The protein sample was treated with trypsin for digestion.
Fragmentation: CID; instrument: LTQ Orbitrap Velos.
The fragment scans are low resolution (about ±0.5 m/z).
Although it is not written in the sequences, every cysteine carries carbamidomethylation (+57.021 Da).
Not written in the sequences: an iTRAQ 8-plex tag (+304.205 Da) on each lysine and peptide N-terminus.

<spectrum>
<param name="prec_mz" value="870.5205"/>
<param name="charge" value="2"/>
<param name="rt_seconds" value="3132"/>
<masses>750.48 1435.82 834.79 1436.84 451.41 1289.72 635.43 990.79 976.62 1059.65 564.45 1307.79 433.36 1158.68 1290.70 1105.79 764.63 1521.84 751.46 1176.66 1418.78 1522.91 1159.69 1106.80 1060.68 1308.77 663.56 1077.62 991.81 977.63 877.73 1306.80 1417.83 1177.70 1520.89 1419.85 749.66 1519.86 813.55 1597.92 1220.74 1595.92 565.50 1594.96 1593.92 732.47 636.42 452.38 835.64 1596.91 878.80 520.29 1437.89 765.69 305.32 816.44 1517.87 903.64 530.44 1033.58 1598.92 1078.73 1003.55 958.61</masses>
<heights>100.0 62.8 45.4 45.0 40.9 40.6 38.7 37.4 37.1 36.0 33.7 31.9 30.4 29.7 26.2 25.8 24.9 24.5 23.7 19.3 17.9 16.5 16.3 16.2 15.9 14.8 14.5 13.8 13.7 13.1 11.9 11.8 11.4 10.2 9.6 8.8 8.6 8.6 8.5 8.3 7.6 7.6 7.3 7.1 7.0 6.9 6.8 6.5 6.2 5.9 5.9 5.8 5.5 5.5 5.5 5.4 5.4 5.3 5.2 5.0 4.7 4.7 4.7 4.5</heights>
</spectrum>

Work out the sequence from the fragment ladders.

The precursor m/z of 870.5205 at charge 2+ translates to a neutral mass of 1739.026 Da.

y ions read from the C-terminal end; the starting point is water plus a proton (19.018):
y1 451.41: +432.39 = K(+304.21)
y2 564.45: +113.04 = L/I
y3 663.56: +99.11 = V
y4 764.63: +101.07 = T
y5 877.73: +113.10 = L/I
y6 990.79: +113.06 = L/I
y7 1105.79: +115.00 = D
y8 1220.74: +114.95 = D
y9 1307.79: +87.05 = S
From the last y ion up to MH+: 432.24 = Q with the terminal +304.21

b ladder (N-terminus first), start = proton (1.007):
b1 433.36: +432.35 = Q with the terminal +304.21
b2 520.29: +86.93 = S
b3 635.43: +115.14 = D
b4 750.48: +115.05 = D
b6 976.62: +226.14 = a gap consistent with E + P, or L/I + L/I
b7 1077.62: +101.00 = T
b8 1176.66: +99.04 = V
b9 1289.72: +113.06 = L/I
MH+ minus water minus the last b ion: 432.30 = K(+304.21)

The assignment is QSDDILTVLK, and calculation gives its mass as 1739.029 Da. The mass differences alone cannot distinguish L from I.

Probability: 99%
Labelled peaks:
433.36: b1
451.41: y1
452.38: y1 13C
520.29: b2
564.45: y2
565.50: y2 13C
635.43: b3
636.42: b3 13C
663.56: y3
732.47: b4-H2O
750.48: b4
751.46: b4 13C
764.63: y4
765.69: y4 13C
877.73: y5
878.80: y5 13C
958.61: b6-H2O
976.62: b6
977.63: b6 13C
990.79: y6
991.81: y6 13C
1059.65: b7-H2O
1077.62: b7
1078.73: b7 13C
1105.79: y7
1106.80: y7 13C
1158.68: b8-H2O
1176.66: b8
1177.70: b8 13C
1220.74: y8
1289.72: b9
1290.70: b9 13C
1307.79: y9
1308.77: y9 13C